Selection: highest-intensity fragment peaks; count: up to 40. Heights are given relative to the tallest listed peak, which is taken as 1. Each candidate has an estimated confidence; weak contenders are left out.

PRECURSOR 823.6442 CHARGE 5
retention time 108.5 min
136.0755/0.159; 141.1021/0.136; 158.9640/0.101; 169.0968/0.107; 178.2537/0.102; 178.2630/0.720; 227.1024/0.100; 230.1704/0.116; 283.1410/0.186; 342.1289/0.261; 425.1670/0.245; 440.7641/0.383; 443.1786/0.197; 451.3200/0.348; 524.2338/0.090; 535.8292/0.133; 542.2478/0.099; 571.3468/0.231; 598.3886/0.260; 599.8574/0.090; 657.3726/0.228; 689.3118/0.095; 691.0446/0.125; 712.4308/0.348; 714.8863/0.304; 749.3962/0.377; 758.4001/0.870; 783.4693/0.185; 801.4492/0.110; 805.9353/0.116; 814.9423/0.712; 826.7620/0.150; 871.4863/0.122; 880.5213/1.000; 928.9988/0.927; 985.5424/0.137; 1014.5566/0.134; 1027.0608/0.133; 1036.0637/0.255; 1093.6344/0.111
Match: (tmtpro)-K(tmtpro)GEFAGDDSLLDLTPEDTVFYVGGVPANFK(tmtpro)
ID confidence: near certain, 99%
Next best: -
Elemental formula: C170[13C]21H292N36[15N]6O57
Theoretical neutral mass: 4113.1768 Da
Precursor error: +1.9 ppm
Share of listed intensity explained: 83%
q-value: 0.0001
Source protein: Laminin subunit alpha-4 (Lama4, P97927)
Position in protein: 958-987
Species: Mus musculus
What each peak is:
  136.0755 immonium Y
  141.1021 internal PA-CO
  169.0968 internal PA
  227.1024 internal PE
  283.1410 internal PAN
  342.1289 internal PED
  440.7641 y5++
  443.1786 internal TPED
  451.3200 y1
  535.8292 b4++
  542.2478 internal PEDTV
  571.3468 b5++
  598.3886 y2
  599.8574 b6++
  657.3726 b7++
  689.3118 internal PEDTVF
  712.4308 y3
  714.8863 b8++
  749.3962 b9-H2O++
  758.4001 b9++
  783.4693 y4
  801.4492 y12++
  805.9353 b10-H2O++
  814.9423 b10++
  871.4863 b11++
  880.5213 y5
  928.9988 b12++
  985.5424 b13++
  1027.0608 b14-H2O++
  1036.0637 b14++
  1093.6344 y8

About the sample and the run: Sample: Mus musculus. The sample: material: heart. Protein digestion was performed with trypsin. Fragmentation was carried out by HCD, with Orbitrap Fusion Lumos as the instrument.